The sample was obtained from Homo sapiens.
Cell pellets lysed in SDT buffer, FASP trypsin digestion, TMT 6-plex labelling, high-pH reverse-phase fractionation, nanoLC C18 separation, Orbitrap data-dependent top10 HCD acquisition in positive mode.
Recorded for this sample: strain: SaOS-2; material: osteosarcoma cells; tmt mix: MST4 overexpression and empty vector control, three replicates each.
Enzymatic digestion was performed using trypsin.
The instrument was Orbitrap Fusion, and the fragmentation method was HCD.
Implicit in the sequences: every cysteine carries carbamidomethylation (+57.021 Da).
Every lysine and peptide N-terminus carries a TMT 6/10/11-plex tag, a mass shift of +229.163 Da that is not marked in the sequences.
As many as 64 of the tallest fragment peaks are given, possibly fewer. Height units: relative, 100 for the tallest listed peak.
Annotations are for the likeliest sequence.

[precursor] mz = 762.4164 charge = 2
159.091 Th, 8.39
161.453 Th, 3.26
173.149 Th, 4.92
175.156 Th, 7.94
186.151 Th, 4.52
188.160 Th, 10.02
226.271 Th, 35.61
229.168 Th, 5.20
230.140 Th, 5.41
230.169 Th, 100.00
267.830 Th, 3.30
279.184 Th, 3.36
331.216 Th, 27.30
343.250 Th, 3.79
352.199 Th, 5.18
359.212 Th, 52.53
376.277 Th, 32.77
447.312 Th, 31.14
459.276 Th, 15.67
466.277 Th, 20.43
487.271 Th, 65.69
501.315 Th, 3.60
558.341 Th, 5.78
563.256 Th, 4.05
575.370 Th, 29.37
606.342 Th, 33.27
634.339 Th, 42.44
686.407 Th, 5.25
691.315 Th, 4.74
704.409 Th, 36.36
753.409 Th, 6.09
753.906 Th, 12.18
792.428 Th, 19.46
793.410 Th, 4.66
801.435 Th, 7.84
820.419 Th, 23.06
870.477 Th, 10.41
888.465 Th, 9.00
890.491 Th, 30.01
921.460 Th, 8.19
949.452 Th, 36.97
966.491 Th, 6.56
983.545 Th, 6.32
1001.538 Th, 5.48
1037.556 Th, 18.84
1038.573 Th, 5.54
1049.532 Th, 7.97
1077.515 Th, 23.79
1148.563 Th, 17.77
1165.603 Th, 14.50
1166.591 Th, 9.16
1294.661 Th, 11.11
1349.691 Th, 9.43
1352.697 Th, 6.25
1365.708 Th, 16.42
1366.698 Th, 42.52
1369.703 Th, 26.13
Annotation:
- intact tag, 230.169
- b(2), 487.271
- b(1), 359.212
- b(3), 634.339
- b(5), 949.452
- y(4), 704.409
- a(3), 606.342
- y(1), 376.277
- y(2), 447.312
- y(5), 890.491
- y(3), 575.370
- a(1), 331.216
- b(6), 1077.515
- b(4), 820.419
- y(6), 1037.556
- b(7), 1148.563
- a(2), 459.276
- y(7), 1165.603
- prec-NH3²⁺, 753.906
- imm(W), 159.091
- a(5), 921.460
- prec-H2O²⁺, 753.409
- y(3)-NH3, 558.341
- y(4)-H2O, 686.407
Leading candidate: EQFWEQAK
Confidence in the match: high, 99%
Chemical formula: C65[13C]8H108N14[15N]2O19
Error: -0.2 ppm
Backbone bonds with an ion: 7 of 7
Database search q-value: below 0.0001
Source protein: Drebrin (DBN1, Q16643)
Residues: 178-185
Taxon: Homo sapiens
Precursor neutral mass: 1522.818 Da
Stretches of unproven order: none